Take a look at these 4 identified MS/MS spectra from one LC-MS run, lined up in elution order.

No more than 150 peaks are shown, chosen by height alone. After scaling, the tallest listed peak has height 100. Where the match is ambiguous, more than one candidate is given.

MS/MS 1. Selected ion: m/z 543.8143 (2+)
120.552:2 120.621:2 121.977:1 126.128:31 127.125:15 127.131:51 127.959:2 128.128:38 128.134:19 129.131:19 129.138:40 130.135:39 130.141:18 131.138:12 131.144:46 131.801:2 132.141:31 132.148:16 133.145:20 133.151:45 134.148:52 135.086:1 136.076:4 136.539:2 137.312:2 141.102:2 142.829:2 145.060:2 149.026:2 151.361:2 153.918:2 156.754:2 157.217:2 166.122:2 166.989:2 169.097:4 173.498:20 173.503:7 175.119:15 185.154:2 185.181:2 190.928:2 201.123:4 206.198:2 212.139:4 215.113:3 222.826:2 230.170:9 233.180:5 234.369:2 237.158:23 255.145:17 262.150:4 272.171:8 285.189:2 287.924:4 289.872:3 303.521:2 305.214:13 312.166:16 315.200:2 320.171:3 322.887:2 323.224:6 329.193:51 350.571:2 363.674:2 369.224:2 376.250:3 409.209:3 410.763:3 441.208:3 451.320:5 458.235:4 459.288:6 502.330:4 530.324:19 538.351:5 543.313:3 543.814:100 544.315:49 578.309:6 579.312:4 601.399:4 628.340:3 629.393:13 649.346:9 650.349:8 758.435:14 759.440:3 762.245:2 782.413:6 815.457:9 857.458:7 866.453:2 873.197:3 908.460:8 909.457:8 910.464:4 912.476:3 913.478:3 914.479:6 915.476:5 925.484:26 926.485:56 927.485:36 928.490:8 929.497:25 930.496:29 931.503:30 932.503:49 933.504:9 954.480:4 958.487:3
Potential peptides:
1) [+304.2071]-PGAVEGPR | 0.98
Chemical formula: C41[13C]7H80N12[15N]2O14 | Calculated mass: 1085.6154 Da | Precursor mass error: -1.2 ppm | Intensity explained: 61% | From protein: Calcium/calmodulin-dependent protein kinase type 1 (Camk1, Q63450) | Order taken from the database: P1-G2
Peak identities: reporter ion 126.128, reporter ion 127.125, reporter ion 127.131, reporter ion 128.128, reporter ion 128.134, reporter ion 129.131, reporter ion 129.138, reporter ion 130.135, reporter ion 130.141, reporter ion 131.138, reporter ion 131.144, reporter ion 132.141, reporter ion 132.148, reporter ion 133.145, reporter ion 133.151, reporter ion 134.148, y(1)+ 175.119, y(2)-NH3+ 255.145, y(2)+ 272.171, cleaved tag 305.214, y(3)-NH3+ 312.166, y(3)+ 329.193, y(4)-NH3+ 441.208, y(4)+ 458.235, b(2)+ 459.288, a(3)+ 502.330, b(3)+ 530.324, prec++ 543.814, prec++ isotope 544.315, a(4)+ 601.399, y(6)+ 628.340, b(4)+ 629.393, b(5)+ 758.435, b(5)+ isotope 759.440, b(6)+ 815.457

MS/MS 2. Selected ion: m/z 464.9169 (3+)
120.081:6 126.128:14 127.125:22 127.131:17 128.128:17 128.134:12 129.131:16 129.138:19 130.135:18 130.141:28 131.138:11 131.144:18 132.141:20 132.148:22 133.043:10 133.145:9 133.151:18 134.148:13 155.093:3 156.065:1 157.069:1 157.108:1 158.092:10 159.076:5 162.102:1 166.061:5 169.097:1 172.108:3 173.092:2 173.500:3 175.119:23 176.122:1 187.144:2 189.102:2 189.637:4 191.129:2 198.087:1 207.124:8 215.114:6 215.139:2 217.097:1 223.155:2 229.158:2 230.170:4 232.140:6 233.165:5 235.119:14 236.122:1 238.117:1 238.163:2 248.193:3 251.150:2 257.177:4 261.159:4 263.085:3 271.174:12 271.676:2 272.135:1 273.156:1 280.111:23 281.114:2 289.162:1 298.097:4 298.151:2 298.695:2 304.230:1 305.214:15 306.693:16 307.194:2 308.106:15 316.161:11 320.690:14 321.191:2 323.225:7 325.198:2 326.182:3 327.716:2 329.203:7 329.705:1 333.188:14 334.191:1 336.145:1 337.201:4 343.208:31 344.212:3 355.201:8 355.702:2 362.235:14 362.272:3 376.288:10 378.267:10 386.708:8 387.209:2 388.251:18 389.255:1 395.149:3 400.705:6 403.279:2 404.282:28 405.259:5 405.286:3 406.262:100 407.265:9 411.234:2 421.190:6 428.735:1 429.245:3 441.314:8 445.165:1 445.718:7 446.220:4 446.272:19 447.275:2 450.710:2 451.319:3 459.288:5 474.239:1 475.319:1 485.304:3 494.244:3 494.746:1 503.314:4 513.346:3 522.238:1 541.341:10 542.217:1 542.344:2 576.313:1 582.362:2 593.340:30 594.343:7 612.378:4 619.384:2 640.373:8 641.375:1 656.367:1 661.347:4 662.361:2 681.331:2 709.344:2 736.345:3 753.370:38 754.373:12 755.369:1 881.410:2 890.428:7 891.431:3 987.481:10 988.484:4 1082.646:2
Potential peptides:
1) [+304.2071]-TPHC[+57.0215]FLTGR | 0.99
Chemical formula: C55[13C]7H98N16[15N]2O16S | Calculated mass: 1391.7304 Da | Precursor mass error: -1.1 ppm | Intensity explained: 72% | From protein: Isoaspartyl peptidase/L-asparaginase (Asrgl1, Q8VI04) | Order taken from the database: none
Peak identities: imm F 120.081, reporter ion 126.128, reporter ion 127.125, reporter ion 127.131, reporter ion 128.128, reporter ion 128.134, reporter ion 129.131, reporter ion 129.138, reporter ion 130.135, reporter ion 130.141, reporter ion 131.138, reporter ion 131.144, reporter ion 132.141, reporter ion 132.148, imm C(cam) 133.043, reporter ion 133.145, reporter ion 133.151, reporter ion 134.148, y(1)-H2O+ 157.108, y(1)-NH3+ 158.092, internal TG 159.076, y(1)+ 175.119, y(1)+ isotope 176.122, internal LT-CO 187.144, internal PH-CO 207.124, y(2)-NH3+ 215.114, internal LT 215.139, y(2)+ 232.140, internal FL-CO 233.165, internal PH 235.119, internal PH isotope 236.122, internal FL 261.159, internal C[+57.0215]F-CO 280.111, internal C[+57.0215]F-CO isotope 281.114, internal HC[+57.0215] 298.097, cleaved tag 305.214, internal C[+57.0215]F 308.106, y(3)-NH3+ 316.161, b(3)++ 320.690, b(3)++ isotope 321.191, y(3)+ 333.188, y(3)+ isotope 334.191, a(1)+ 378.267, internal PHC[+57.0215] 395.149, b(4)++ 400.705, b(1)+ 406.262, b(1)+ isotope 407.265, internal C[+57.0215]FL 421.190, y(4)-NH3+ 429.245, internal HC[+57.0215]F 445.165, y(7)++ 445.718, y(7)++ isotope 446.220, y(4)+ 446.272, y(4)+ isotope 447.275, b(5)++ 474.239, a(2)+ 475.319, b(2)-H2O+ 485.304, y(8)++ 494.244, y(8)++ isotope 494.746, b(2)+ 503.314, internal C[+57.0215]FLT 522.238, internal PHC[+57.0215]F 542.217, y(5)-NH3+ 576.313, y(5)+ 593.340, y(5)+ isotope 594.343, a(3)+ 612.378, b(3)+ 640.373, b(3)+ isotope 641.375, y(6)-NH3+ 736.345, y(6)+ 753.370, y(6)+ isotope 754.373, y(6)+ 2nd isotope 755.369, y(7)+ 890.428, y(7)+ isotope 891.431, y(8)+ 987.481, y(8)+ isotope 988.484

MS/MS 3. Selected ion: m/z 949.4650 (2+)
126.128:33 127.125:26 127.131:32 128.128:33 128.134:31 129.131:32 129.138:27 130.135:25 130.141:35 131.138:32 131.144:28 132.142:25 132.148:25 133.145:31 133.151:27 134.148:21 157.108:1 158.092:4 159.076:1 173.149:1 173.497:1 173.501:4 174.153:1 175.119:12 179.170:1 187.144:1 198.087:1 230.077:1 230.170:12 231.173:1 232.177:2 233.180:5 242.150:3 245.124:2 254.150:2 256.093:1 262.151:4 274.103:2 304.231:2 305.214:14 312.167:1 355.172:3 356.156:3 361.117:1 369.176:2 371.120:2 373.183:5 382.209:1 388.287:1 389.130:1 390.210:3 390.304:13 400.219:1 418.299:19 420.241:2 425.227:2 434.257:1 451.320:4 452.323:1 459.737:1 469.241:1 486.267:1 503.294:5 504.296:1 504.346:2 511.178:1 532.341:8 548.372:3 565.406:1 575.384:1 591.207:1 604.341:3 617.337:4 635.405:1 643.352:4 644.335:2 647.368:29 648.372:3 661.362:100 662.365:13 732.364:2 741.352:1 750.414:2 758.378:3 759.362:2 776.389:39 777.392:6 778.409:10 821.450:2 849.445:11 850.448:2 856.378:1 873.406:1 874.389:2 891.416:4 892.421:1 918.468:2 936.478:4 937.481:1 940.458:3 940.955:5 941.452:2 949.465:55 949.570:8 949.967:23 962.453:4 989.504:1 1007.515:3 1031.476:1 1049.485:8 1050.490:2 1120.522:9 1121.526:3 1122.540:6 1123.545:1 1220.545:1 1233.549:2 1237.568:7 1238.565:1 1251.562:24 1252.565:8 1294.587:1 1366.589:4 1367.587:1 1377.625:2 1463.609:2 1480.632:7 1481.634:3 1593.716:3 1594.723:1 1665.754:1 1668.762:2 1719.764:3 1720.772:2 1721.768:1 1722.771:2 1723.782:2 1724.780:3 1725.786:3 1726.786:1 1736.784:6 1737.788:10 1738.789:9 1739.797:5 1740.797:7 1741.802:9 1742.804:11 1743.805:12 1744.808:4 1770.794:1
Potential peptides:
1) [+304.2071]-LNDMASADDGTLQSR | 0.99
Chemical formula: C70[13C]7H129N21[15N]2O30S | Calculated mass: 1896.9172 Da | Precursor mass error: -0.9 ppm | Intensity explained: 85% | Order taken from the database: none
Peak identities: reporter ion 126.128, reporter ion 127.125, reporter ion 127.131, reporter ion 128.128, reporter ion 128.134, reporter ion 129.131, reporter ion 129.138, reporter ion 130.135, reporter ion 130.141, reporter ion 131.138, reporter ion 131.144, reporter ion 132.142, reporter ion 132.148, reporter ion 133.145, reporter ion 133.151, reporter ion 134.148, y(1)-H2O+ 157.108, y(1)-NH3+ 158.092, internal AS 159.076, y(1)+ 175.119, internal ND 230.077, internal LQ 242.150, y(2)-NH3+ 245.124, internal SAD-H2O 256.093, y(2)+ 262.151, internal SAD 274.103, cleaved tag 305.214, internal NDM 361.117, y(3)-NH3+ 373.183, internal SADD 389.130, y(3)+ 390.210, a(1)+ 390.304, internal GTLQ 400.219, b(1)+ 418.299, y(4)-NH3+ 486.267, y(4)+ 503.294, y(4)+ isotope 504.296, a(2)+ 504.346, b(2)+ 532.341, y(5)+ 604.341, y(6)-H2O+ 643.352, y(6)-NH3+ 644.335, b(3)+ 647.368, b(3)+ isotope 648.372, y(6)+ 661.362, y(6)+ isotope 662.365, a(4)+ 750.414, y(7)-H2O+ 758.378, y(7)-NH3+ 759.362, y(7)+ 776.389, y(7)+ isotope 777.392, b(4)+ 778.409, a(5)+ 821.450, b(5)+ 849.445, b(5)+ isotope 850.448, y(8)-H2O+ 873.406, y(8)-NH3+ 874.389, y(8)+ 891.416, y(8)+ isotope 892.421, b(6)-H2O+ 918.468, b(6)+ 936.478, b(6)+ isotope 937.481, prec-H2O++ 940.458, prec-NH3++ 940.955, prec-NH3++ isotope 941.452, prec++ 949.465, prec++ isotope 949.967, y(9)+ 962.453, b(7)-H2O+ 989.504, b(7)+ 1007.515, y(10)-H2O+ 1031.476, y(10)+ 1049.485, y(10)+ isotope 1050.490, y(11)+ 1120.522, y(11)+ isotope 1121.526, b(8)+ 1122.540, b(8)+ isotope 1123.545, b(9)-NH3+ 1220.545, y(12)-H2O+ 1233.549, b(9)+ 1237.568, b(9)+ isotope 1238.565, y(12)+ 1251.562, y(12)+ isotope 1252.565, b(10)+ 1294.587, y(13)+ 1366.589, y(13)+ isotope 1367.587, b(11)-H2O+ 1377.625, y(14)-NH3+ 1463.609, y(14)+ 1480.632, y(14)+ isotope 1481.634

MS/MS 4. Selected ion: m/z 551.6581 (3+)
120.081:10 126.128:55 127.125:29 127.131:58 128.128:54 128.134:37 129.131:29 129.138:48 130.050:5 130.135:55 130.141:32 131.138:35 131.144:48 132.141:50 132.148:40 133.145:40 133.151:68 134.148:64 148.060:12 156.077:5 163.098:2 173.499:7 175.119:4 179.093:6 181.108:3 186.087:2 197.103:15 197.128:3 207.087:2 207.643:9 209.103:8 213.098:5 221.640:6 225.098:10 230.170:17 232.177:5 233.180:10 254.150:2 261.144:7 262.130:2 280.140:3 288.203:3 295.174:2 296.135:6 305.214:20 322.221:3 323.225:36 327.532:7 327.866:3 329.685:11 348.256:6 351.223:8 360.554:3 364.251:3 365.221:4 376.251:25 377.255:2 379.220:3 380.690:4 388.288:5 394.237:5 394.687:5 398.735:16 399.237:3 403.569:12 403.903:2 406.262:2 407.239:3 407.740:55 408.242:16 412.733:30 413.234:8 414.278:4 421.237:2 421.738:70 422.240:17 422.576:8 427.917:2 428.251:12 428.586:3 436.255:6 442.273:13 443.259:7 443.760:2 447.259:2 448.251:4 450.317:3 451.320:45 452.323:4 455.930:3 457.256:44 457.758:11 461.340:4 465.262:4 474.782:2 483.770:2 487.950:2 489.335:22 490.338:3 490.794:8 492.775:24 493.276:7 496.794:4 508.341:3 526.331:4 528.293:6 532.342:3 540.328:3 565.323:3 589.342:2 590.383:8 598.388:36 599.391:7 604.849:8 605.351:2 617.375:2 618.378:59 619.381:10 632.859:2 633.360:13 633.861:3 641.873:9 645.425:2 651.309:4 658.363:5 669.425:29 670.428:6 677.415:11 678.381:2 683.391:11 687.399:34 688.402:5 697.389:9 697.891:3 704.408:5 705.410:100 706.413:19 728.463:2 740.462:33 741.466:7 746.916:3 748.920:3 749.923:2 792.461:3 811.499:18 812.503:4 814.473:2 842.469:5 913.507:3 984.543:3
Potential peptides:
1) [+304.2071]-ALESHAAAFK[+304.2071] | 0.99
Chemical formula: C63[13C]14H123N15[15N]4O20 | Calculated mass: 1651.9543 Da | Precursor mass error: -1.1 ppm | Intensity explained: 75% | From protein: Mannosyl-oligosaccharide glucosidase (Mogs, O88941) | Order taken from the database: none
Peak identities: imm F 120.081, reporter ion 126.128, reporter ion 127.125, reporter ion 127.131, reporter ion 128.128, reporter ion 128.134, reporter ion 129.131, reporter ion 129.138, reporter ion 130.135, reporter ion 130.141, reporter ion 131.138, reporter ion 131.144, reporter ion 132.141, reporter ion 132.148, reporter ion 133.145, reporter ion 133.151, reporter ion 134.148, internal HA-CO 181.108, internal SH-CO 197.103, internal SH-H2O 207.087, internal HA 209.103, internal SH 225.098, internal HAA 280.140, internal SHA 296.135, cleaved tag 305.214, a(1)+ 348.256, b(1)+ 376.251, b(1)+ isotope 377.255, b(5)-H2O++ 412.733, b(5)-H2O++ isotope 413.234, b(5)++ 421.738, b(5)++ isotope 422.240, b(6)-H2O++ 448.251, y(1)+ 451.320, y(1)+ isotope 452.323, b(6)++ 457.256, b(6)++ isotope 457.758, a(2)+ 461.340, y(6)++ 474.782, b(7)-H2O++ 483.770, b(2)+ 489.335, b(2)+ isotope 490.338, b(7)++ 492.775, b(7)++ isotope 493.276, b(8)++ 528.293, a(3)+ 590.383, y(2)+ 598.388, y(2)+ isotope 599.391, b(3)+ 618.378, b(3)+ isotope 619.381, y(3)+ 669.425, y(3)+ isotope 670.428, a(4)+ 677.415, b(4)-H2O+ 687.399, b(4)-H2O+ isotope 688.402, b(4)+ 705.410, b(4)+ isotope 706.413, y(4)+ 740.462, y(4)+ isotope 741.466, y(5)+ 811.499, y(5)+ isotope 812.503, a(5)+ 814.473, b(5)+ 842.469, b(6)+ 913.507, b(7)+ 984.543

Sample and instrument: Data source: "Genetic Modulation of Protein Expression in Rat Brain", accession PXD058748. The material is from Rattus norvegicus. The sample: material: whole brain. Proteins were digested with trypsin. MS/MS on Orbitrap Fusion, fragmentation by HCD.